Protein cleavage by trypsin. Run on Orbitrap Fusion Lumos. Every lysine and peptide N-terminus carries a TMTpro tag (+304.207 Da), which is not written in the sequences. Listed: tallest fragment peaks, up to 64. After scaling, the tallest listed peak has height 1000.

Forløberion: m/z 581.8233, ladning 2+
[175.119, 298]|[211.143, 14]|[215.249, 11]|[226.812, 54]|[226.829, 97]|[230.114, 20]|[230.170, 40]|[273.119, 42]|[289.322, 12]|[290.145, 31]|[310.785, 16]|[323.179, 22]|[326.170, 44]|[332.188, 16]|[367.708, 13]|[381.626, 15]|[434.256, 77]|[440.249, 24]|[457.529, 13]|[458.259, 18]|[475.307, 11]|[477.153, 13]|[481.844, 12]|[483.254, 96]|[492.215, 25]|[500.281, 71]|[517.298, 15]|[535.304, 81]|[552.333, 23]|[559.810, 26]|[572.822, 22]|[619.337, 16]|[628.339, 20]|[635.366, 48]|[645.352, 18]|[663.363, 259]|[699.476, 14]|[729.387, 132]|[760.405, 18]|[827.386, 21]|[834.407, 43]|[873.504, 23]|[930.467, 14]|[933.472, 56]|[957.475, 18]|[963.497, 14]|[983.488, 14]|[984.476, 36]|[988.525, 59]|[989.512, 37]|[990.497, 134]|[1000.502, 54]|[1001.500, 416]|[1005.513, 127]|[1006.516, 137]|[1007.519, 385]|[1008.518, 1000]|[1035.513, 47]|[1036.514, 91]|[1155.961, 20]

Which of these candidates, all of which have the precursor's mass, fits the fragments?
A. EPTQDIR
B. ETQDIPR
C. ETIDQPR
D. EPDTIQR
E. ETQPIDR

E, that is, ETQPIDR.

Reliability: 99%
Identified fragments:
175.12,y1
290.15,y2
500.28,y4
628.34,y5
729.39,y6
434.26,b1
535.30,b2
663.36,b3
873.50,b5
988.53,b6
273.12,y2-NH3
483.25,y4-NH3
517.30,b2-H2O
645.35,b3-H2O
635.37,a3
572.82,p-H2O++
326.17,internal PID
440.25,internal TQPI